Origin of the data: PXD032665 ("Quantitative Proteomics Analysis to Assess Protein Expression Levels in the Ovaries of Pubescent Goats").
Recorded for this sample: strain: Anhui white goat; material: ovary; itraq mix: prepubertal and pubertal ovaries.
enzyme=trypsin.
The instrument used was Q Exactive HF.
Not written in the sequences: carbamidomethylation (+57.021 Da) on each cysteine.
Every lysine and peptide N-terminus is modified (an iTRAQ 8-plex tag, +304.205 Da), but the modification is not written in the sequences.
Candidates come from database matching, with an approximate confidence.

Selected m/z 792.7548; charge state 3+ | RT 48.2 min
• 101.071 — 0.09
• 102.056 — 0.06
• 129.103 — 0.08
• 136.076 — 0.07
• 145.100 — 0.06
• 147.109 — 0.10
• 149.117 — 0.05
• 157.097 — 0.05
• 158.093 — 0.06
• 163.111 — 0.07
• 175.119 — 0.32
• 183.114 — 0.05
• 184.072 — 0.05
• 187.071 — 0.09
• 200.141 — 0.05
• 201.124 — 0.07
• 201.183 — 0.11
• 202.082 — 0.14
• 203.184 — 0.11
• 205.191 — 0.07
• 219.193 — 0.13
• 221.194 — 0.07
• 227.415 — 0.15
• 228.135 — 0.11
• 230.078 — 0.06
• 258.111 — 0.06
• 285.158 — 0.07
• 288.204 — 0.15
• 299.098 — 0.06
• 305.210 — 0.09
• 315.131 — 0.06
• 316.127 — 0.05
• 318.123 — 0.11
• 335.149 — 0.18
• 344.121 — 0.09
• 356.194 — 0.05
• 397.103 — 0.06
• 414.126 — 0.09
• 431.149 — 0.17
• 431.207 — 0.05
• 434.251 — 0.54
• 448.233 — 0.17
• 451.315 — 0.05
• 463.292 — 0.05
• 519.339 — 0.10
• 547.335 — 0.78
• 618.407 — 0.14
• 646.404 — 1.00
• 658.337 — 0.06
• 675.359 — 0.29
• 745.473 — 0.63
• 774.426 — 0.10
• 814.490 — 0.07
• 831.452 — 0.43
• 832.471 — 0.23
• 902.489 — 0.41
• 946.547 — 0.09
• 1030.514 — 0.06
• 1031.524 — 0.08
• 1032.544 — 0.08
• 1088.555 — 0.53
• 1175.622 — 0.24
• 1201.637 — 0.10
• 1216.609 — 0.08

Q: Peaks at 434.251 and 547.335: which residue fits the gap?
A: The residue mass of leucine or isoleucine (L/I) is 113.084, which matches the gap of 113.084.

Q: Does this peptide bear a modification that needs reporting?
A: The answer is no.

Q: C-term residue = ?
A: Arginine, symbol R.

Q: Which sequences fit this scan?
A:
- ELVVSNNDIGEAGVQVLCR, high, 99%

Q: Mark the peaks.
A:
| m/z | ion |
|---|---|
| 101.071 | immonium Q |
| 102.056 | immonium E |
| 129.103 | int. GV-CO |
| 157.097 | int. GV |
| 158.093 | y(1)-NH3 |
| 175.119 | y(1) |
| 184.072 | int. SN-H2O |
| 187.071 | int. GE |
| 200.141 | int. VQ-CO |
| 202.082 | int. SN |
| 228.135 | int. VQ |
| 230.078 | int. ND |
| 285.158 | int. GVQ |
| 305.210 | tag ion |
| 315.131 | int. GEAG |
| 316.127 | int. SNN |
| 318.123 | y(2)-NH3 |
| 335.149 | y(2) |
| 344.121 | int. NND |
| 356.194 | int. AGVQ |
| 431.149 | int. SNND |
| 431.207 | y(3)-NH3 |
| 434.251 | b(1) |
| 448.233 | y(3) |
| 519.339 | a(2) |
| 547.335 | b(2) |
| 618.407 | a(3) |
| 646.404 | b(3) |
| 658.337 | y(5)-NH3 |
| 675.359 | y(5) |
| 745.473 | b(4) |
| 774.426 | y(6) |
| 814.490 | b(5)-H2O |
| 831.452 | y(7) |
| 902.489 | y(8) |
| 946.547 | b(6) |
| 1031.524 | y(9) |
| 1088.555 | y(10) |
| 1175.622 | b(8) |
| 1201.637 | y(11) |

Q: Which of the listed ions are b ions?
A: b1, b2, b3, b4, b6 and b8.

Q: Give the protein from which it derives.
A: Ribonuclease inhibitor (RNH1, A0A452ERC8), residues 169 to 187.